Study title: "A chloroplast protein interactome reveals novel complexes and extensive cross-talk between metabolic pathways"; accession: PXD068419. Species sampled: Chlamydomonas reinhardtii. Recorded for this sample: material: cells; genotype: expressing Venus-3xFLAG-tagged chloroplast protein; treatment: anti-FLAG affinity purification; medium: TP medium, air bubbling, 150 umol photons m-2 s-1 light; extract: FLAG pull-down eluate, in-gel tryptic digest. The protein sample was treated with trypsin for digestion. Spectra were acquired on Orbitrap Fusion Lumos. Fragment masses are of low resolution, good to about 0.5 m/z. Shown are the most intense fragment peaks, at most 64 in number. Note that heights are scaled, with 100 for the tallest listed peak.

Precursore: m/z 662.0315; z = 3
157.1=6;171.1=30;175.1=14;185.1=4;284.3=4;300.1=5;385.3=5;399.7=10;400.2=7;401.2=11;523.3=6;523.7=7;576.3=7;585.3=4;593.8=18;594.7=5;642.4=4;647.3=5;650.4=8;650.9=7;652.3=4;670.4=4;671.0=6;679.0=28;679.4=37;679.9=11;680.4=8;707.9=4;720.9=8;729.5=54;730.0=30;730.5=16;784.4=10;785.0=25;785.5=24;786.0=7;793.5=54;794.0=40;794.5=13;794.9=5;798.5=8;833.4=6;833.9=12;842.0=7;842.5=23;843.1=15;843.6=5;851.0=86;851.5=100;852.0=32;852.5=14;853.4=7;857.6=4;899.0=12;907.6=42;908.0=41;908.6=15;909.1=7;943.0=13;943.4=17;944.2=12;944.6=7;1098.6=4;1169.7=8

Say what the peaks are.
y1 175.1
y3 401.2
y5 642.4
y11 2+ 650.4
y12 2+ 679.0
y13 2+ 729.5
y14 2+ 793.5
y15 2+ 851.0
y16 2+ 907.6
y17 2+ 943.4
b2 171.1
b3 284.3
y1-H2O 157.1
y9-NH3 1098.6
y15-H2O 2+ 842.0
y6 2+ or b8 2+ 399.7
y10 2+ or b12 2+ 593.8
y16-NH3 2+ or y16-H2O 2+ 899.0

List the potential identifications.
1. VAIDQTGIATTDRLKPER, 99%

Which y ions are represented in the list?
y1, y3, y5, y11, y12, y13, y14, y15, y16 and y17.